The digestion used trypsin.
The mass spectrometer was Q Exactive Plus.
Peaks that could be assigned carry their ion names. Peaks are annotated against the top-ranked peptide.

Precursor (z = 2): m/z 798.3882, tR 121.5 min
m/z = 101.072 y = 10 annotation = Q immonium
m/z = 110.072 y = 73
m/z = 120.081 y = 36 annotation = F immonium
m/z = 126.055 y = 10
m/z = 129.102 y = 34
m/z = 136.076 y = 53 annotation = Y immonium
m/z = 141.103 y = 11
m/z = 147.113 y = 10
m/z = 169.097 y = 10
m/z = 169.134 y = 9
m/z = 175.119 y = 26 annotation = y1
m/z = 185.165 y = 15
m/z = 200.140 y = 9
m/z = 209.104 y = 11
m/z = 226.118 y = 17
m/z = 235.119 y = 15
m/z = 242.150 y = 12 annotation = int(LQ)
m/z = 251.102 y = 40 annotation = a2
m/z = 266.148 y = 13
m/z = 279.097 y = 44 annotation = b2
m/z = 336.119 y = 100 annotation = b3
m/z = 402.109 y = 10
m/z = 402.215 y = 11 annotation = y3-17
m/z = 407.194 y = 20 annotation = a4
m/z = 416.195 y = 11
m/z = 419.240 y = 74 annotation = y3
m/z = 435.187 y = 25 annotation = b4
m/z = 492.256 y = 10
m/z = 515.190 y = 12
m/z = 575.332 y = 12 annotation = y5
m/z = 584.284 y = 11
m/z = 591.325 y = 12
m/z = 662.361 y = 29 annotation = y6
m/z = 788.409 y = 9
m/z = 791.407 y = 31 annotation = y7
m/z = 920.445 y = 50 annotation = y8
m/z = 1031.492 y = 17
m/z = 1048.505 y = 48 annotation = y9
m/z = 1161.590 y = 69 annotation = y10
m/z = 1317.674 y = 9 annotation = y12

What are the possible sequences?
DYGVLQEESGVPFR 99%

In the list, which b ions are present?
b2, b3 and b4.

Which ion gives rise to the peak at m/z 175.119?
Peak m/z 175.119 -> y1: the last residue (R), charge 1+.

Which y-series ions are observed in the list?
y1, y3, y5, y6, y7, y8, y9, y10 and y12.

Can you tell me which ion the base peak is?
The identity of the m/z 336.119 peak is b3: the first 3 residues (DYG), charge 1+.